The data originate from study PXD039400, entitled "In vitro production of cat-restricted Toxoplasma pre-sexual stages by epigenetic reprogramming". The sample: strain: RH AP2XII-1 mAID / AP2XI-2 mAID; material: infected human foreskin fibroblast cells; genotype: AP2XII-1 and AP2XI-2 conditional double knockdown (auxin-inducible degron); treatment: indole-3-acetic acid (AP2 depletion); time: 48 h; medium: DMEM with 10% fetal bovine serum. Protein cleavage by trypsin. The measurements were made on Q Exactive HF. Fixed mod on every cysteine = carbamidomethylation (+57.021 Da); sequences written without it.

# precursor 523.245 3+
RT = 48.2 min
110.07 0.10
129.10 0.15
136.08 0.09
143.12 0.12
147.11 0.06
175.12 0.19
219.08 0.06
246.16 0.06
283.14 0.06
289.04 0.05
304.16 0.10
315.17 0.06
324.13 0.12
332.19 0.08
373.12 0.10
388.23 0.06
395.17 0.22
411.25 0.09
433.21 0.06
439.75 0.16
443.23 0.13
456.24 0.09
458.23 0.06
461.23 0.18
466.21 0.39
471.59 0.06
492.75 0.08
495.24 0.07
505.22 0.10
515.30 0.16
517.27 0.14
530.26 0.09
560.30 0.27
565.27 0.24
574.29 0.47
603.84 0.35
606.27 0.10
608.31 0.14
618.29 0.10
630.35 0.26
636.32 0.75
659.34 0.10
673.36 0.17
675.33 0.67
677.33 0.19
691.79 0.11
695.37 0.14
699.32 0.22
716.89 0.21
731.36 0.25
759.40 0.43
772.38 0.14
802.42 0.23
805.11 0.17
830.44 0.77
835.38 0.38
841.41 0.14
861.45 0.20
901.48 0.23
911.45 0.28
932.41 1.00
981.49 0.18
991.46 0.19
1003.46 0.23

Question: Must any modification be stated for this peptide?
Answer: No, none.

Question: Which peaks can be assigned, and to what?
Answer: imm H at 110.07; y1-H2O at 129.10; a2 at 143.12; y1 at 147.11; b6²⁺ at 283.14; y3-NH3 at 315.17; ADH internal at 324.13; y3 at 332.19; PCD internal at 373.12; ADHA internal at 395.17; y4-H2O at 443.23; y4 at 461.23; y5 at 560.30; b6 at 565.27; y11²⁺ at 606.27; a7 at 608.31; b7-H2O at 618.29; b7 at 636.32; y6 at 675.33; y13²⁺ at 699.32; y8 at 932.41; y9 at 1003.46

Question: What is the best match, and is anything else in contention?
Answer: GIADHAAPCDVEQGK
Est. probability: 99%
Next best: none close

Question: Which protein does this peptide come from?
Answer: Uncharacterized protein (TGVEG_262935, V4ZHW2, Toxoplasma gondii), residues 425 to 439 (shared; other genes: 1).